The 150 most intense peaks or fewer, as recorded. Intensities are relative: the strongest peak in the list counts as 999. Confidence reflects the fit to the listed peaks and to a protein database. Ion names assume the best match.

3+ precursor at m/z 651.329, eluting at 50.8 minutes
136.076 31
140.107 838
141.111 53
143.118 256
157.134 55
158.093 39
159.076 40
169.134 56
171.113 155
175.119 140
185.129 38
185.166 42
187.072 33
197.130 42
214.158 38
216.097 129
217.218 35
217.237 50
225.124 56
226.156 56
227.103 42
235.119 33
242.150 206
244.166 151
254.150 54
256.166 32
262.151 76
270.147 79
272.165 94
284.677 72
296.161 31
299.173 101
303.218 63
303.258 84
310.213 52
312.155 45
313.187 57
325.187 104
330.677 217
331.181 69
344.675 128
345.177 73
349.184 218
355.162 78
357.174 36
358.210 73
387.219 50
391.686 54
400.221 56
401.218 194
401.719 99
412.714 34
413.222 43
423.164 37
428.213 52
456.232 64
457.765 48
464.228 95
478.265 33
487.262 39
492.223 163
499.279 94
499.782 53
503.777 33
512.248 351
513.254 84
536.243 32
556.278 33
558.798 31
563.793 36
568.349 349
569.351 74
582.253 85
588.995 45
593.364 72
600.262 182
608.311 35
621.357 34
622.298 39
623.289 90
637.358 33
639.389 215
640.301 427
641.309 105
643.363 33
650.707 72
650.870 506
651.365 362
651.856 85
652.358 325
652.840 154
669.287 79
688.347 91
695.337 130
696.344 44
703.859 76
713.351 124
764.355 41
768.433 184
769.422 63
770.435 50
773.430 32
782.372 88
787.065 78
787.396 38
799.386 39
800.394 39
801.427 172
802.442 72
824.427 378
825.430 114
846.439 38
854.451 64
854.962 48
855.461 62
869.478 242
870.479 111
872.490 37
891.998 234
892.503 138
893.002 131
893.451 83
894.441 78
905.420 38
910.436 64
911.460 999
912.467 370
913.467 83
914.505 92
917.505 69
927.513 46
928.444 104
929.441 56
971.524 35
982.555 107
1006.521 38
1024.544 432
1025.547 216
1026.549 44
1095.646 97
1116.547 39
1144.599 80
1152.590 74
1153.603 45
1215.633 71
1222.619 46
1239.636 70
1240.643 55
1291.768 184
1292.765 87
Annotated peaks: immonium Y at 136.076 | y1-NH3 at 158.093 | internal GE-CO at 159.076 | y1 at 175.119 | internal GE at 187.072 | a2 at 214.158 | internal SQ at 216.097 | b2-NH3 at 225.124 | b2 at 242.150 | y2 at 262.151 | b3 at 299.173 | internal K(prop)Q at 313.187 | y3 at 349.184 | b7^2 at 357.174 | b8-H2O^2 at 391.686 | a4 at 400.221 | y6^2 at 412.714 | b4 at 428.213 | y7^2 at 456.232 | y4 at 512.248 | y4+i at 513.254 | b6-H2O at 582.253 | b6 at 600.262 | y5-H2O at 622.298 | y5 at 640.301 | y5+i at 641.309 | b7-H2O at 695.337 | b7-H2O+i at 696.344 | b7 at 713.351 | b8-H2O at 782.372 | y6 at 824.427 | y6+i at 825.430 | y7-H2O at 893.451 | y7-NH3 at 894.441 | b9-H2O at 910.436 | y7 at 911.460 | y7+i at 912.467 | y7+2i at 913.467 | b9 at 928.444 | b9+i at 929.441 | y8 at 1024.544 | y8+i at 1025.547 | y8+2i at 1026.549 | y10-NH3 at 1222.619 | y10 at 1239.636 | y10+i at 1240.643
Possible identities:
  GK(prop)GEGDLSQLSK(prop)QYSSR [90%]
PTMs: propionylation on K2 and propionylation on K12 | Monoisotopic mass: 1950.9647 Da | Explained intensity: 38% | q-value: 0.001

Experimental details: The sample was obtained from Homo sapiens. Sample details: strain: U2OS; material: cells (histone gel bands from total extract). The digestion used trypsin. For these measurements the instrument was Q Exactive HF and fragmentation was done by HCD.